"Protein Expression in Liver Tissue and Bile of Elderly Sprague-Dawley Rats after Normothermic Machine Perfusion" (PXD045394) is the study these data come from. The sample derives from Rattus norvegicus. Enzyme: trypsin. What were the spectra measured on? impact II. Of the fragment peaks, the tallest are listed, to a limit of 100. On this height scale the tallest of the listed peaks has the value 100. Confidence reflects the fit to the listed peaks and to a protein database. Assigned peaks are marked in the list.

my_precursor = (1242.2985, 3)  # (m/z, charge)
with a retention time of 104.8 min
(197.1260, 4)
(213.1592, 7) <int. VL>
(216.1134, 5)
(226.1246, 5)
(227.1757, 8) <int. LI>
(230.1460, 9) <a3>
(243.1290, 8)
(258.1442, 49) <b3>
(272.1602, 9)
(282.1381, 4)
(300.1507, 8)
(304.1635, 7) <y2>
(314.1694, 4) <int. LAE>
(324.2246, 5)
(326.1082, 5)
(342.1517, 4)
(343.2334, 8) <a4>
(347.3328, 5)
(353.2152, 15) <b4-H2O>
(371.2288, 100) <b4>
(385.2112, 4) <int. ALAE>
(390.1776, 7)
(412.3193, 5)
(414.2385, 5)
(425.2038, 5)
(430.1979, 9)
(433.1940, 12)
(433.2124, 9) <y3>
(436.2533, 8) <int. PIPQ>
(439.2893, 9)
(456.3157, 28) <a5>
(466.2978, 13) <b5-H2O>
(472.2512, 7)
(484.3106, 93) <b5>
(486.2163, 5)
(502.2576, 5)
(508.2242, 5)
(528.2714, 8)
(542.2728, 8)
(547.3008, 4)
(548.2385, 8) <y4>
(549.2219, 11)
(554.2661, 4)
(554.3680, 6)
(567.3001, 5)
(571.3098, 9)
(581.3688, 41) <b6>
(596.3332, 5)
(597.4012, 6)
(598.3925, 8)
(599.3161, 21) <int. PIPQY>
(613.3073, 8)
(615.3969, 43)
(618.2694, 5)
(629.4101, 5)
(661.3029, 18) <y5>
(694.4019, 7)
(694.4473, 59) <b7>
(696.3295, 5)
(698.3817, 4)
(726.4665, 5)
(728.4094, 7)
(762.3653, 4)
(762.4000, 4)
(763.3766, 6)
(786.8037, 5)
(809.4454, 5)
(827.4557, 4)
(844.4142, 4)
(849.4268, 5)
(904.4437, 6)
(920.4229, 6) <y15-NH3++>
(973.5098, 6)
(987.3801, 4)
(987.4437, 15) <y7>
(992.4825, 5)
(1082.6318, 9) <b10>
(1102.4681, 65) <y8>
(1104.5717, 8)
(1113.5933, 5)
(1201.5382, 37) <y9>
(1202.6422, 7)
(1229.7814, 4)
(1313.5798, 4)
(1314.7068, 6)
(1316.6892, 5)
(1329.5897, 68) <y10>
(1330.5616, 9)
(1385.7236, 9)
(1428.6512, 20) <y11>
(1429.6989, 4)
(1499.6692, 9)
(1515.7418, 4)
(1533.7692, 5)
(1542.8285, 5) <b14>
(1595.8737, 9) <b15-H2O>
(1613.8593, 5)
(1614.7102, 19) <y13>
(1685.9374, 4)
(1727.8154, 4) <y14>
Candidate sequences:
1) TGVLIPIPQYPLYSAALAELDAVQVDYYLDEER - confident, 99%
Molecular formula: C172H262N38O54; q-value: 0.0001; Source protein: Alanine aminotransferase 1 (Gpt, P25409); Residues: 180-212; Residues the ladder does not order: T1-V3, P8-Y10, P11-S14, A15-E19, D21-A22, E32-R33